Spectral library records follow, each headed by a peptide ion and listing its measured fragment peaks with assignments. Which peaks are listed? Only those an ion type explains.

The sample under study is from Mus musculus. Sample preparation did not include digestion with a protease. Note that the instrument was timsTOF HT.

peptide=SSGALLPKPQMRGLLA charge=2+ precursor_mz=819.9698
* (303.1252,48) = b4
* (388.2182,18) = a5
* (398.2027,21) = b5-H2O
* (416.2141,83) = b5
* (426.2594,7) = b9^2+
* (511.2943,18) = b6-H2O
* (512.3132,14) = y5-NH3
* (529.2990,55) = b6
* (547.3179,8) = y10-NH3^2+
* (555.8301,78) = y10^2+
* (612.3705,23) = y11^2+
* (668.9078,16) = y12^2+
* (718.9019,7) = b14^2+
* (732.9400,10) = y14^2+
* (738.4080,8) = internal PKPQMR
* (754.4381,7) = b8
* (775.4527,14) = b15^2+
* (810.9703,8) = precursor-H2O^2+
* (811.4615,11) = precursor-NH3^2+
* (885.4964,38) = y8
* (1110.6437,100) = y10
* (1223.7288,8) = y11
Match probability: 0.99

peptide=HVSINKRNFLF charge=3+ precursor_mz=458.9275
* (209.1409,43) = a2
* (237.1332,59) = b2
* (324.1622,37) = b3
* (437.2520,45) = b4
* (466.7582,20) = b8-NH3^2+
* (475.2705,55) = b8^2+
* (526.2962,73) = y8^2+
* (540.3001,21) = b9-NH3^2+
* (548.8069,88) = b9^2+
* (549.3097,100) = b9^2+ 13C
* (569.8220,37) = y9^2+
* (605.3477,73) = b10^2+
* (696.3779,37) = y5
Match probability: 0.99

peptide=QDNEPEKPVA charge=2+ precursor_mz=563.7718
* (286.1739,28) = y3
* (340.1241,5) = b3-H2O
* (341.1097,42) = b3-NH3
* (355.1984,33) = internal PEK
* (358.1348,9) = b3
* (459.1812,5) = a4
* (469.1688,21) = b4-H2O
* (469.7158,4) = b8^2+
* (470.1492,6) = b4-NH3
* (487.1839,18) = b4
* (510.2425,10) = b9-H2O^2+
* (543.3185,9) = y5
* (551.3188,20) = internal PEKPV
* (554.7672,76) = precursor-H2O^2+
* (640.3679,100) = y6
* (696.2481,4) = b6-NH3
* (713.2791,6) = b6
* (823.3634,26) = b7-H2O
* (998.4658,4) = y9
* (1020.4554,4) = b9-NH3
Match probability: 0.99